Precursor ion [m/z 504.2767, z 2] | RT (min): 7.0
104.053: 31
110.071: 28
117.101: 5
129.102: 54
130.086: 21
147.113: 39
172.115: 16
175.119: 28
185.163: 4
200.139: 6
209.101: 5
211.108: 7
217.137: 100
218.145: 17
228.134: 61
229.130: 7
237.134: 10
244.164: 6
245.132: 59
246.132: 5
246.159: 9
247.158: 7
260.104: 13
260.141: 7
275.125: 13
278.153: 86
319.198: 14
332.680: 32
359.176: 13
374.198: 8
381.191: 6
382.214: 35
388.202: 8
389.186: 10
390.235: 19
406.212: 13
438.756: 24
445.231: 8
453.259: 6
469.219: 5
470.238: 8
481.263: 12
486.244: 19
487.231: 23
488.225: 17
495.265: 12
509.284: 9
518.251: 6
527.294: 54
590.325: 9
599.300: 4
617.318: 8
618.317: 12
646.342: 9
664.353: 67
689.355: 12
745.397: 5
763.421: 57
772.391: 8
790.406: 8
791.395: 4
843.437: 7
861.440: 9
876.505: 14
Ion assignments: 147.113 = y1+ +K | 319.198 = y3+ +TA | 390.235 = y4+ +A | 527.294 = y5+ +H | 664.353 = y6+ +H | 332.680 = y6++ | 763.421 = y7+ +V | 382.214 = y7++ | 876.505 = y8+ +L | 438.756 = y8++ | 245.132 = b2+ +ML | 481.263 = b4+ +VH | 618.317 = b5+ +H | 689.355 = b6+ +A | 790.406 = b7+ +T | 861.440 = b8+ +A | 129.102 = y1-H2O+ | 130.086 = y1-NH3+ | 200.139 = y2-H2O+ | 509.284 = y5-H2O+ | 646.342 = y6-H2O+ | 772.391 = b7-H2O+ | 843.437 = b8-H2O+ | 217.137 = a2+ | 590.325 = a5+ | 209.101 = internal HA | 237.134 = internal VH | 275.125 = internal HH | 381.191 = internal HATA | 445.231 = internal VHHA | 104.053 = Imm-M | 110.071 = Imm-H
Candidates:
  MLVHHATAK: almost certain, 99%
Molecular formula: C44H74N14O11S
Calculated mass: 1006.5382 Da
Bond coverage: 8 of 8
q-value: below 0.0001
From protein: UDP-N-acetylmuramoyl-L-alanyl-D-glutamate--2,6-diaminopimelate ligase (murE, B2UPL3)
Protein positions: 276-284

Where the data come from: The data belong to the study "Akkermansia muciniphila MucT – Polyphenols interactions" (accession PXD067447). The analysed material came from Akkermansia muciniphila ATCC BAA-835. Recorded for this sample: strain: MucT (ATCC BAA-835); material: cells; medium: basal medium; treatment: vehicle control; time: 12 h. The enzyme used for digestion was trypsin. Mass spectrometer Orbitrap Exploris 480, fragmentation HCD.